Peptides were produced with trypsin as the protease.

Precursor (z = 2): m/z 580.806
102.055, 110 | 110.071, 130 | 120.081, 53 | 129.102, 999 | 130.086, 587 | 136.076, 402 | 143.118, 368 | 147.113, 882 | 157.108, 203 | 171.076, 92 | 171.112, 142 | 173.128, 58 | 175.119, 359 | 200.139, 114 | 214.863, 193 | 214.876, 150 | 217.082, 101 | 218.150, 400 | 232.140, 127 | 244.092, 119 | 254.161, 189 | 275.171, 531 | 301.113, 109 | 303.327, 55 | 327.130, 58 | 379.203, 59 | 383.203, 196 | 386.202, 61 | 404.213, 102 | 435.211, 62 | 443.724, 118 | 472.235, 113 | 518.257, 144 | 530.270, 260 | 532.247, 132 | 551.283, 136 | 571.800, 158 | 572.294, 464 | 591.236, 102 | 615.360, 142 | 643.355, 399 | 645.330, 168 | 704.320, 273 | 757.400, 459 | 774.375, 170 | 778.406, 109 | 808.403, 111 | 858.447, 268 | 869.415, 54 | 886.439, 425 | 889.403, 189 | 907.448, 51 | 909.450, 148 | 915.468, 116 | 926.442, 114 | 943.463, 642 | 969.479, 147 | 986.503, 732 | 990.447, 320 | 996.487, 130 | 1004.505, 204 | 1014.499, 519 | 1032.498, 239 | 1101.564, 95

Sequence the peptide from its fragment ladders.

A precursor at m/z 580.806 with charge 2+ means a neutral mass of 1159.597 Da.

From the C-terminus, the y series, with water plus one proton (19.018) as its origin:
y1 147.113: +128.095 = K
y2 218.150: +71.037 = A
y3 275.171: +57.021 = G
y4 404.213: +129.042 = E
y5 518.257: +114.044 = N
y7 778.406: +260.149 = a mass that would fit F + L/I
y8 907.448: +129.042 = E
y9 1004.505: +97.057 = P
End of the y ladder to MH+: 156.10 = R

Beginning at a proton (1.007), read the b ions from the N-terminus:
b2 254.161: +253.154 = a mass that would fit P + R
b3 383.203: +129.042 = E
b4 530.270: +147.067 = F
b5 643.355: +113.085 = L/I
b6 757.400: +114.045 = N
b7 886.439: +129.039 = E
b8 943.463: +57.024 = G
b9 1014.499: +71.036 = A
Step from the last b ion to MH+ less water: 128.10 = K

Record: peptide RPEFINEGAK, matched; mass 1159.599 Da, calculated. Telling L from I takes more than these masses.

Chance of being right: 99%
Ion assignments: immonium E at 102.055, immonium F at 120.081, y1-H2O at 129.102, y1-NH3 at 130.086, y1 at 147.113, y2-H2O at 200.139, y2 at 218.150, internal-NE at 244.092, b2 at 254.161, y3 at 275.171, internal-NEG at 301.113, b6++ at 379.203, b3 at 383.203, y4-H2O at 386.202, y4 at 404.213, b7-NH3++ at 435.211, b7++ at 443.724, b8++ at 472.235, y5 at 518.257, b4 at 530.270, precursor-H2O++ at 571.800, precursor-NH3++ at 572.294, a5 at 615.360, b5 at 643.355, b6 at 757.400, y7 at 778.406, a7 at 858.447, b7-NH3 at 869.415, b7 at 886.439, y8 at 907.448, a8 at 915.468, b8-NH3 at 926.442, b8 at 943.463, a9 at 986.503, b9-H2O at 996.487, y9 at 1004.505, b9 at 1014.499